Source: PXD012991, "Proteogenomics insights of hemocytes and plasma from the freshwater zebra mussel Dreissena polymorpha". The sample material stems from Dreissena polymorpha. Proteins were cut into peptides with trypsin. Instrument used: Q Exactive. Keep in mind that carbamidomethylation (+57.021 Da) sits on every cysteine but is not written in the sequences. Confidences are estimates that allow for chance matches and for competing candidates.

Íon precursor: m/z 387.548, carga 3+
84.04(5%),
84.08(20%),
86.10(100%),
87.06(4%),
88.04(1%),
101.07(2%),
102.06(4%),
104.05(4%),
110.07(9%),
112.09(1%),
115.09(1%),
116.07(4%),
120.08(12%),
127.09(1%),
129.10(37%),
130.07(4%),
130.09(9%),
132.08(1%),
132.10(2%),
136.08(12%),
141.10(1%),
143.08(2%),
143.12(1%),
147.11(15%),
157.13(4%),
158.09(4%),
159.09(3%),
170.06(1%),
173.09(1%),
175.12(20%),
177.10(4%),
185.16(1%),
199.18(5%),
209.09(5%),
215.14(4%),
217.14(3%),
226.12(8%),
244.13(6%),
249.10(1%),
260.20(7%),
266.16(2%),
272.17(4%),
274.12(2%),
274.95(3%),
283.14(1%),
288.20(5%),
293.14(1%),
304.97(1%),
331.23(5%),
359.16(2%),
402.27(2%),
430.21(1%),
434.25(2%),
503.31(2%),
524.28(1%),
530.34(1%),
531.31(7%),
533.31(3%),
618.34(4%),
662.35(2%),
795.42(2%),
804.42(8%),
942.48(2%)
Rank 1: IDKWDTAALK
How sure: 0.99
Alternatives: none in contention
Calculated monoisotopic mass: 1159.6237 Da | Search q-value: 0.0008 | Precursor neutral mass: 1159.622 Da | Residues whose order the peaks leave open: D2-K3
Assigned peaks:
  84.08 imm(K-17)
  86.10 imm(L/I)
  88.04 imm(D)
  129.10 y1-18
  130.09 y1-17
  147.11 y1
  159.09 imm(W)
  226.12 int(TAA-18)
  244.13 int(TAA)
  260.20 y2
  331.23 y3
  359.16 int(DTAA)
  402.27 y4
  430.21 int(DKW)
  503.31 y5
  524.28 y9(2+)
  618.34 y6
  804.42 y7